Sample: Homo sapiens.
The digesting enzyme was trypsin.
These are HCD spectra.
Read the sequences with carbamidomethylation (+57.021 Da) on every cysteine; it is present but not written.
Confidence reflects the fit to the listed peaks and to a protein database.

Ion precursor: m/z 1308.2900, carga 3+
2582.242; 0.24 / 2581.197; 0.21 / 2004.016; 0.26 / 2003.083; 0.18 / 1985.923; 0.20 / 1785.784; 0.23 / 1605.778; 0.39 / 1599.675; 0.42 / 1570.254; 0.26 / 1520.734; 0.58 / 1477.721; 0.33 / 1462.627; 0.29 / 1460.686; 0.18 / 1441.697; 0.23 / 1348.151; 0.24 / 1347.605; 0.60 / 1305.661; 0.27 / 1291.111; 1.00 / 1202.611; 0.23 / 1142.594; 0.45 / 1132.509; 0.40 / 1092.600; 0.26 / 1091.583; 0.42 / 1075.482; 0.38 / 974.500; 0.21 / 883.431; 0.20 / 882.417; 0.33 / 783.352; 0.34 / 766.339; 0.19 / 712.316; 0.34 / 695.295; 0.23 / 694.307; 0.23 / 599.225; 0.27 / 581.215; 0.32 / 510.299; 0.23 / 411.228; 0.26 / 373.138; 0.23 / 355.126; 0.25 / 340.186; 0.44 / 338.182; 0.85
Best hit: EENPEIAVSASTIPEQIQSLSVHDSQGPPNANEDYR with an M+1 precursor - fairly high, 90%
Mods: none
Chemical formula: C165H257N47O64
Theoretical neutral mass: 3920.8300 Da
Share of listed intensity explained: 72%
Taxon: Homo sapiens
Order not shown by the fragments: E1-N3, P4-E5, S9-A10, S11-I13, P14-Q18, S19-L20, S21-V22, S25-Q26, P28-D34, Y35-R36
Fragment assignments: y2 = 338.182; y9 = 1075.482; y10 = 1132.509; y12 = 1347.605; y13 = 1462.627; y14 = 1599.675; y16 = 1785.784; y18 = 1985.923; y23 = 2581.197; y23++ = 1291.111; y26++ = 1441.697; y28++ = 1520.734; y29++ = 1570.254; y30++ = 1605.778; b3 = 373.138; b5 = 599.225; b6 = 712.316; b7 = 783.352; b8 = 882.417; b3-H2O = 355.126; b5-H2O = 581.215; b6-H2O = 694.307; b6-NH3 = 695.295; b7-NH3 = 766.339; PEI internal = 340.186; PEIA internal = 411.228